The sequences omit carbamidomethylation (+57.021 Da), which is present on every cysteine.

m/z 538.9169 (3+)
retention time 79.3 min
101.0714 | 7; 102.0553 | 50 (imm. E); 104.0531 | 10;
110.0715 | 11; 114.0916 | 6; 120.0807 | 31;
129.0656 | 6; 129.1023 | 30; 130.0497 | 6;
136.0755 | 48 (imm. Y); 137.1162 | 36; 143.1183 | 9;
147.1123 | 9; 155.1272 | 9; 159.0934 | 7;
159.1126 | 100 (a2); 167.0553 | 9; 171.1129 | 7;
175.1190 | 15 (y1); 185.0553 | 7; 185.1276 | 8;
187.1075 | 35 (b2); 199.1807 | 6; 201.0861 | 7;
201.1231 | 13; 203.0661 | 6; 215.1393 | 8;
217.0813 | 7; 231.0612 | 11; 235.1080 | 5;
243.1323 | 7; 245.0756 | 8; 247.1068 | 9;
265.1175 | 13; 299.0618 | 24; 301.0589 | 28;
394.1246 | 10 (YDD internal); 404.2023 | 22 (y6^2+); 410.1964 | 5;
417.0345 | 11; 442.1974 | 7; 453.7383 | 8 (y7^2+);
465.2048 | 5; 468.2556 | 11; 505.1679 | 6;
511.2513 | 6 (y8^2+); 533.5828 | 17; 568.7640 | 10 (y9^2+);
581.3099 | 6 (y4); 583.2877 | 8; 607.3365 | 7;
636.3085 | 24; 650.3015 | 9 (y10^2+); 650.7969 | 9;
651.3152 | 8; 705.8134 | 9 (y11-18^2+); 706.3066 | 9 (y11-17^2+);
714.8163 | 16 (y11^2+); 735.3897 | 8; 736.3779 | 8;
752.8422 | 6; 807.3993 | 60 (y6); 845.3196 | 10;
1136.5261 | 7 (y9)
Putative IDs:
* SVQ[Deamidated]YDDVPEYKDR, probability 99%
Mods: deamidation on Q3; Chemical formula: C70H103N17O27; Error: +4.9 ppm; Matched intensity: 45%; Backbone bonds with an ion: 8 of 12; From protein: CD166 antigen (ALCAM, Q13740); Residues the ladder does not order: S1-V2, P8-E9, Y10-D12

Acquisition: Origin (species): Homo sapiens. Conditions of this sample: material: prostate tissue (FFPE radical prostatectomy); extract: whole cell protein extract, SAX fractionated; method: Super-SILAC spike-in reference, Q Exactive. The digestion used trypsin. The experiment used HCD for fragmentation.